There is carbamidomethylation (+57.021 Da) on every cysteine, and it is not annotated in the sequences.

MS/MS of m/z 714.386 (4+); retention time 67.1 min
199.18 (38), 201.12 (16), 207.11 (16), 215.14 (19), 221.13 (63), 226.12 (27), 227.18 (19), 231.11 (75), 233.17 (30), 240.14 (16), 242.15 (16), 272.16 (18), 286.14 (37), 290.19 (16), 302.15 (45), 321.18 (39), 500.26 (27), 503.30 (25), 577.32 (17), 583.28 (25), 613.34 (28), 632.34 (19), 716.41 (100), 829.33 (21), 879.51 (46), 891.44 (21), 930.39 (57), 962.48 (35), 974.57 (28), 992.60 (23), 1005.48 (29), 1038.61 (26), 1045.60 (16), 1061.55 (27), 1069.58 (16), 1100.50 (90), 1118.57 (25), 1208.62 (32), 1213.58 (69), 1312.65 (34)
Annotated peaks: y3 (321.18); y5 (583.28); y7 (829.33); y8 (930.39); y10 (1100.50); y11 (1213.58); y12 (1312.65); b2-18 (231.11); b3-18 (302.15); a2 (221.13); int. AVA (242.15); int. TAV (272.16)
First choice: FTAVAQTDLKEPLKVLGITDMFDSSK (highly likely)
Chemical formula: C128H208N30O41S
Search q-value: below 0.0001
Measured neutral mass: 2853.515 Da
Order not shown by the fragments: F1-K14, G17-I18, D20-M21, F22-D23, S24-K26

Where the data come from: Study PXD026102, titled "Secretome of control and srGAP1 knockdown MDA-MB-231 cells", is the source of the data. Sampled organism(s): Homo sapiens. Proteins were cut into peptides with trypsin. Data acquired on Q Exactive HF.